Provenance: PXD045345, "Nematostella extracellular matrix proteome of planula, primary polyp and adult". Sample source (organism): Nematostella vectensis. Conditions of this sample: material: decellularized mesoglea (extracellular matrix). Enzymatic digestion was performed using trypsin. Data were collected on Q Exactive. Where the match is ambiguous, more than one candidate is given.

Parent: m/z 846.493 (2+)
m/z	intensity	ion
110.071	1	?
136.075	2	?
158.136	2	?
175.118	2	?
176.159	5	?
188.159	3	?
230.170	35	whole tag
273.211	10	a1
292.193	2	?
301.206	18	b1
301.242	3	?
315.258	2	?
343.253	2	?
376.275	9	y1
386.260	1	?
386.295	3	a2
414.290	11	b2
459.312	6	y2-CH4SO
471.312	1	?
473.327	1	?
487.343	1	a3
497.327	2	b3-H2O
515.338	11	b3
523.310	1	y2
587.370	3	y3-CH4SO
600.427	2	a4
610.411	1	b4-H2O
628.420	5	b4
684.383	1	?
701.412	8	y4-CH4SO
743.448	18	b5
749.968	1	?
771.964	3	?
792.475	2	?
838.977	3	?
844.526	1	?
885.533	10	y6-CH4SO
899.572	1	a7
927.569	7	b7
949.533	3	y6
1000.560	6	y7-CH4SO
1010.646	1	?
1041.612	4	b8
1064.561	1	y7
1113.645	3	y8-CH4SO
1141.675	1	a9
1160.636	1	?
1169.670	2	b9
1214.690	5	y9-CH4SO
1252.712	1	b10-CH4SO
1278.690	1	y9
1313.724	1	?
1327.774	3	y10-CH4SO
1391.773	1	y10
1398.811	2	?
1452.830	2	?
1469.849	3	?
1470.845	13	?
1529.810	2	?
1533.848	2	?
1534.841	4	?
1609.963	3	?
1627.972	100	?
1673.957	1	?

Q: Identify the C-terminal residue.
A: Residue: lysine (K).

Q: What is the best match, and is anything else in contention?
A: [+229.1629]-ALTIDAINQM[+15.9949]K[+229.1629] (very strong)